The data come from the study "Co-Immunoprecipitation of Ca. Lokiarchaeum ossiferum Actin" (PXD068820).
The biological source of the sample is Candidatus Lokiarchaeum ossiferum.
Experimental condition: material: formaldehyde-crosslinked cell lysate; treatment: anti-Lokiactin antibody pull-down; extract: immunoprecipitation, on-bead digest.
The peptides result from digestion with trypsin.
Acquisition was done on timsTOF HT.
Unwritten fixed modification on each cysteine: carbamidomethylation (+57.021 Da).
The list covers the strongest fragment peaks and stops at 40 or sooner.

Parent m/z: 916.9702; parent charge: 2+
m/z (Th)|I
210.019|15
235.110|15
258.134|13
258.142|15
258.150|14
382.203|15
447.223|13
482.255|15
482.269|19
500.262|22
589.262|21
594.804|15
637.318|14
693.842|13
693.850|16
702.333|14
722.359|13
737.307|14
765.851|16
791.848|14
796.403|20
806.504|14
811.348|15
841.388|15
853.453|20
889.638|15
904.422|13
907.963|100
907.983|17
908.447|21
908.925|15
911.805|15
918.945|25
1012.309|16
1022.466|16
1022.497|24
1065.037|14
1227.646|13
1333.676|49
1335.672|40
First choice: ELEKPTISEIMDATGAK
Assignment confidence: 60%
Neutral mass: 1831.926 Da
Annotated peaks:
  258.142 y3-NH3
  482.255 b4-H2O
  500.262 b4
  693.842 b12²⁺
  907.963 prec-H2O²⁺
  908.447 prec-NH3²⁺
  1022.497 y10
  1333.676 y13